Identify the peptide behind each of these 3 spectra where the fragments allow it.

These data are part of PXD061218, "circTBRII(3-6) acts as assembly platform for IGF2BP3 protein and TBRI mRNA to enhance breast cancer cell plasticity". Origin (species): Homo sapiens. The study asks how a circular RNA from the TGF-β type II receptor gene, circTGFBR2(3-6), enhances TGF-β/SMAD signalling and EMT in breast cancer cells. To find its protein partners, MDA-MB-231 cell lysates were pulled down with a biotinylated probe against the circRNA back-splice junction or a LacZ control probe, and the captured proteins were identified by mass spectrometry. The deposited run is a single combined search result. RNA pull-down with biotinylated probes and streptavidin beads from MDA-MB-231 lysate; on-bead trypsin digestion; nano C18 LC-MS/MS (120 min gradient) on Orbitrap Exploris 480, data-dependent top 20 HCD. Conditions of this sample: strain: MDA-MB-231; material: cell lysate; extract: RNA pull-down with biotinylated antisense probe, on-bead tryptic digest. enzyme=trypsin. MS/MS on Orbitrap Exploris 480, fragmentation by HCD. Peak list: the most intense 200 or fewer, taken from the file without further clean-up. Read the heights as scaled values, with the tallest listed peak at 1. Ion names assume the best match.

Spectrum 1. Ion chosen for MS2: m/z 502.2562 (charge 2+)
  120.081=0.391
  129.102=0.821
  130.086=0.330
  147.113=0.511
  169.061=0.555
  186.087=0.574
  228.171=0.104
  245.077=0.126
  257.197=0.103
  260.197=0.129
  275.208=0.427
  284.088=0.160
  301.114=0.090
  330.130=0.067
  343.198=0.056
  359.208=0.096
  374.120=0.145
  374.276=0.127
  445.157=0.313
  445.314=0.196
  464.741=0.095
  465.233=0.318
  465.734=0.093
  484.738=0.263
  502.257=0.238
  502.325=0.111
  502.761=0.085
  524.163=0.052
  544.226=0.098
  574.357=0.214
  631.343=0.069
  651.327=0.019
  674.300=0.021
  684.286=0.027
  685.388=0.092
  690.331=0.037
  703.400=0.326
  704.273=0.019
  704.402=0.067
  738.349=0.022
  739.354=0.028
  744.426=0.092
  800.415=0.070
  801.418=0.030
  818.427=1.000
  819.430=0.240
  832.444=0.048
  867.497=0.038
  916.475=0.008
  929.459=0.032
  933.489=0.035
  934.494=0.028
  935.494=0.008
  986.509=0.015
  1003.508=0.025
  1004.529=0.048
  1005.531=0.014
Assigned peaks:
- 147.113: y_1
- 275.208: y_2
- 374.276: y_3
- 445.314: y_4
- 574.357: y_5
- 703.400: y_6
- 818.427: y_7
- 186.087: b_2
- 301.114: b_3
- 129.102: y_1-18
- 130.086: y_1-17
- 257.197: y_2-18
- 685.388: y_6-18
- 343.198: y_6-18^2+
- 800.415: y_7-18
- 929.459: y_8-17
- 464.741: y_8-18^2+
- 465.233: y_8-17^2+
- 169.061: b_2-17
- 284.088: b_3-17
- 502.257: precursor^2+
- 1003.508: precursor
- 228.171: int. VK
- 245.077: int. DE
- 330.130: int. EEA
- 374.120: int. DEE
- 445.157: int. DEEA
- 465.734: y_8-17^2+ 13C
- 502.761: precursor^2+ 13C
- 704.402: y_6 13C
- 801.418: y_7-18 13C
- 819.430: y_7 13C
Candidate: GQDEEAVKK, confident
Cleavages seen: 7 of 8; Order not shown by the fragments: G1-Q2

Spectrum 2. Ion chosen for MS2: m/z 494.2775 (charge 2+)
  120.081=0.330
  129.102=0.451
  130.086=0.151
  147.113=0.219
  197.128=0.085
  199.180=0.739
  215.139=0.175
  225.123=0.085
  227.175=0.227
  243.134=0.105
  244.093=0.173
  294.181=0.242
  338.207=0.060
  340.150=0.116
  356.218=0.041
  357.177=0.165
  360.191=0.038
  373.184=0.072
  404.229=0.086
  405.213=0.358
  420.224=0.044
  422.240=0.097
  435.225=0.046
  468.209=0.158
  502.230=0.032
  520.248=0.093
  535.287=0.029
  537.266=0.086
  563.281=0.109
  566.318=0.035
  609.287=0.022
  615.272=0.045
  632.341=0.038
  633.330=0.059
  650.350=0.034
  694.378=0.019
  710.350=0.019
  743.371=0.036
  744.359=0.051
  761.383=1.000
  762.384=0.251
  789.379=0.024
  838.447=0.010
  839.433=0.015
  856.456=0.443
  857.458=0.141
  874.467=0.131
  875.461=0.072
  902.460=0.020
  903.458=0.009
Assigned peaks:
- 147.113: y_1
- 294.181: y_2
- 422.240: y_3
- 537.266: y_4
- 650.350: y_5
- 761.383: y_6
- 874.467: y_7
- 227.175: b_2
- 338.207: b_3
- 566.318: b_5
- 694.378: b_6
- 129.102: y_1-18
- 130.086: y_1-17
- 404.229: y_3-18
- 405.213: y_3-17
- 632.341: y_5-18
- 633.330: y_5-17
- 743.371: y_6-18
- 744.359: y_6-17
- 856.456: y_7-18
- 199.180: a_2
- 197.128: int. LE(-18.01)-28
- 225.123: int. LE(-18.01)
- 244.093: int. DQ
- 340.150: int. E(-18.01)LD
- 357.177: int. LDQ
- 468.209: int. E(-18.01)LDQ
- 120.081: immonium F
- 762.384: y_6 13C
- 857.458: y_7-18 13C
Candidate: ILE(-18.01)LDQFK, probable; or ILELD(-18.01)QFK, unlikely
The peaks do not settle the modification site.
Cleavages seen: 7 of 7; Order not shown by the fragments: none

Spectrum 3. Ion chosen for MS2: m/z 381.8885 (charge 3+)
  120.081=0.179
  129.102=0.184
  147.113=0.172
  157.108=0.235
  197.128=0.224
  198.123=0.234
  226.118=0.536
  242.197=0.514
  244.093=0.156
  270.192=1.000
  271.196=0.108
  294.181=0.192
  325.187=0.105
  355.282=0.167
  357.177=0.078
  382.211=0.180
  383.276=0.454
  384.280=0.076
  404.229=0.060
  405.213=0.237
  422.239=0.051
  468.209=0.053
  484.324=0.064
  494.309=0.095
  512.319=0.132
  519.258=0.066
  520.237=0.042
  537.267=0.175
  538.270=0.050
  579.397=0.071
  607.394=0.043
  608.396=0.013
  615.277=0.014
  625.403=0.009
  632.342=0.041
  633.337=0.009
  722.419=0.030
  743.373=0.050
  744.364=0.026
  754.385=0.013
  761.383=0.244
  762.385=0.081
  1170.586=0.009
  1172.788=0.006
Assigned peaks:
- 147.113: y_1
- 294.181: y_2
- 422.239: y_3
- 537.267: y_4
- 761.383: y_6
- 270.192: b_2
- 494.309: b_4
- 607.394: b_5
- 722.419: b_6
- 129.102: y_1-18
- 404.229: y_3-18
- 405.213: y_3-17
- 519.258: y_4-18
- 520.237: y_4-17
- 632.342: y_5-18
- 743.373: y_6-18
- 744.364: y_6-17
- 242.197: a_2
- 355.282: a_3
- 579.397: a_5
- 244.093: int. DQ
- 357.177: int. LDQ
- 468.209: int. E(-18.01)LDQ
- 120.081: immonium F
- 271.196: b_2 13C
- 538.270: y_4 13C
- 608.396: b_5 13C
- 762.385: y_6 13C
Candidate: RILE(-18.01)LDQFK, possible; or RILELD(-18.01)QFK, unlikely
The peaks do not settle the modification site.